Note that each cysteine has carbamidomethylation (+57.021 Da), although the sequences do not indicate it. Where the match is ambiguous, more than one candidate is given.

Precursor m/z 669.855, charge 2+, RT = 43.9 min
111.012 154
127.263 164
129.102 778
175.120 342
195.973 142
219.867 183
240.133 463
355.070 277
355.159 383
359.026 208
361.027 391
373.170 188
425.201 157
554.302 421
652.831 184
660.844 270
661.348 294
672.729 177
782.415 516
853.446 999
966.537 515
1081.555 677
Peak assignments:
mz,ion
175.12,y1
240.13,b2-H2O
355.16,b3-H2O
373.17,b3
554.30,y4
660.84,p-H2O++
661.35,p-NH3++
782.42,y6
853.45,y7
966.54,y8
1081.56,y9
Candidate peptides: {"EKDIALDLHER": 0.99}
Mods: none; Formula: C57H95N17O20; Monoisotopic mass: 1337.6939 Da; Intensity explained: 64%; Bonds covered: 6 of 10; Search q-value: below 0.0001; From protein: Zinc finger DksA/TraR C4-type domain-containing protein (BATR1942_13230, A0ABN3ZFH5); Location: 63-73; Precursor neutral mass: 1337.695 Da

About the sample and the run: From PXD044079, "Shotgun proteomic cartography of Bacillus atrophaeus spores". The sample material stems from Bacillus atrophaeus ATCC 9372. Digestion of the proteins employed trypsin. Instrument | Q Exactive HF.